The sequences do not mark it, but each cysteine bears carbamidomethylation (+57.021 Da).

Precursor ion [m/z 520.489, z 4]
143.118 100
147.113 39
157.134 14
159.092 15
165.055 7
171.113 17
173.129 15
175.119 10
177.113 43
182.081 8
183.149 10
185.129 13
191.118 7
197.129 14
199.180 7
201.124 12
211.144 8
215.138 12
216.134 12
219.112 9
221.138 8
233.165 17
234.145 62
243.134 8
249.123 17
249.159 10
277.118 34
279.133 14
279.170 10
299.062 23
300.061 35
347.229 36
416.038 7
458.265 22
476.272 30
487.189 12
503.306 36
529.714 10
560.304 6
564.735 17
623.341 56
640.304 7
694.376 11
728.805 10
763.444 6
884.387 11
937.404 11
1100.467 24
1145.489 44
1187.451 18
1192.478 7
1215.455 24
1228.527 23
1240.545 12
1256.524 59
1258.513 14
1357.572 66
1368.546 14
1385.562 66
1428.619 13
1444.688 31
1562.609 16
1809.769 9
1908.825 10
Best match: GIVDQSQQAYQEAFEISK, carrying a calcium ion in place of two protons (+37.947 Da) at an undetermined site
How sure: fairly confident
Species: Mus musculus
Assignments: {"a2": 143.118, "y1": 147.113, "b2": 171.113, "internal IS-CO": 173.129, "internal AF-CO": 191.118, "internal IS": 201.124, "internal EI-CO": 215.138, "y2-H2O": 216.134, "internal AF": 219.112, "y2": 234.145, "internal EI": 243.134, "internal FE-CO": 249.123, "internal FE": 277.118, "y3": 347.229, "y4-H2O": 458.265, "y4": 476.272, "y5": 623.341, "y6": 694.376, "a11": 1228.527, "b11": 1256.524, "a12": 1357.572, "b12-NH3": 1368.546, "b12": 1385.562, "y15": 1809.769, "y16": 1908.825}

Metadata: Species sampled: Mus musculus. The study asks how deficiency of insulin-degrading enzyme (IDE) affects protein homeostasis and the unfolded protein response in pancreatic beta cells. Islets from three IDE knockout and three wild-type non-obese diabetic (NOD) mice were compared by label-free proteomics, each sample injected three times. Sample conditions: strain: NOD; material: pancreatic islets. The proteins were cleaved with trypsin. Instrument of acquisition: timsTOF. Peaks come from MaxQuant's processed lists, in which most multiply charged fragments are given as 1+.